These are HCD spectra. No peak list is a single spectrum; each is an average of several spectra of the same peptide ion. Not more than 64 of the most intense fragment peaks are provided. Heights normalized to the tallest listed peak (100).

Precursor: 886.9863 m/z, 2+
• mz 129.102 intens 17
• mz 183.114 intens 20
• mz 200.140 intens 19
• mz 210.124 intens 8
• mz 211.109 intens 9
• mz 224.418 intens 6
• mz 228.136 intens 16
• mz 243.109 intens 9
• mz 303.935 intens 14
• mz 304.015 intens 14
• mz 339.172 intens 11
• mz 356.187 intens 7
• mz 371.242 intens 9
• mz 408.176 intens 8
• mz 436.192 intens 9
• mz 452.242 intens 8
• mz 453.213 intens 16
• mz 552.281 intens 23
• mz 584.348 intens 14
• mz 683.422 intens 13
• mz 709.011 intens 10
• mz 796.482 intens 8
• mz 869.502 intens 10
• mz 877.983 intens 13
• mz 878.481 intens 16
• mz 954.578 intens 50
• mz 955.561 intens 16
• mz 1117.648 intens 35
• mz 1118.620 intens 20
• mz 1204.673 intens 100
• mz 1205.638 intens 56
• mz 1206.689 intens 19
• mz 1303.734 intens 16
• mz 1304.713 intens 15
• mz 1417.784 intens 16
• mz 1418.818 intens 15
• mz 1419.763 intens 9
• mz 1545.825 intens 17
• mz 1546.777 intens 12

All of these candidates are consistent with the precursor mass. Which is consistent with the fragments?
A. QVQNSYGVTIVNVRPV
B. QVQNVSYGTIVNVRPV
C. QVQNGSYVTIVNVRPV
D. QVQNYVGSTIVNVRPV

Option B: QVQNVSYGTIVNVRPV. Matches (b and y ions) = 9 for A, 11 for B, 9 for C and 9 for D.

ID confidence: very strong
Fragment matches:
mz,ion
200.140,a2
210.124,b2-H2O
211.109,b2-NH3
228.136,b2
243.109,int. QN
339.172,b3-NH3
356.187,b3
371.242,y3
453.213,b4-NH3
552.281,b5-NH3
584.348,y5
683.422,y6
877.983,p-H2O^2+
878.481,p-NH3^2+
954.578,y9
1117.648,y10
1204.673,y11
1303.734,y12
1417.784,y13
1545.825,y14